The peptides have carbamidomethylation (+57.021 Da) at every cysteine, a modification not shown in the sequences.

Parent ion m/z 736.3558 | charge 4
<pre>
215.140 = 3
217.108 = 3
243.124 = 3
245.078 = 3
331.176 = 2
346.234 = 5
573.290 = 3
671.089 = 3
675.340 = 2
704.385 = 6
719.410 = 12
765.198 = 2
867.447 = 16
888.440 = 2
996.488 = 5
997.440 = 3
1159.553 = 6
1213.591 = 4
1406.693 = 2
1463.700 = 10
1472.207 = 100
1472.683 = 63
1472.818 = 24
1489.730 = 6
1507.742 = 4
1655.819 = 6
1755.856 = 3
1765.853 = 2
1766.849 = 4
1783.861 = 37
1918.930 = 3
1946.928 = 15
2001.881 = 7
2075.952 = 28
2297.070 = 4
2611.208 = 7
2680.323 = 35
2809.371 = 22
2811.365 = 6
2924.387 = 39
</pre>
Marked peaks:
m/z 704.39: y5
m/z 867.45: y6 +Y
m/z 996.49: y7 +E
m/z 1159.55: y8 +Y
m/z 675.34: b11(2+)
m/z 1406.69: b12 +G
m/z 1507.74: b13 +T
m/z 1783.86: b15 +FE
m/z 1946.93: b16 +Y
m/z 2075.95: b17 +E
m/z 1489.73: b13-H2O
m/z 1765.85: b15-H2O
m/z 1755.86: a15
m/z 1918.93: a16
m/z 1766.85: b15-H2O M+1
Best candidate: ERETPPRFAQHGTFEYEYSQRWK
ID confidence: 0.90
Elemental formula: C133H188N38O39
Theoretical neutral mass: 2941.3896 Da
Precursor mass error: +1.5 ppm
Intensity explained: 27%
Cleavages seen: 7 of 22
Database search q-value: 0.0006
Neutral mass: 2941.394 Da

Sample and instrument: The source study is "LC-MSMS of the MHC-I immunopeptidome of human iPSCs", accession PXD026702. Sample source (organism): Homo sapiens. Experimental condition: strain: Fibro-iPSC; material: cells; treatment: untreated; extract: MHC class I immunoprecipitation (W6/32). The peptides under study were measured in the absence of a protease digestion step. Measured on Q Exactive HF.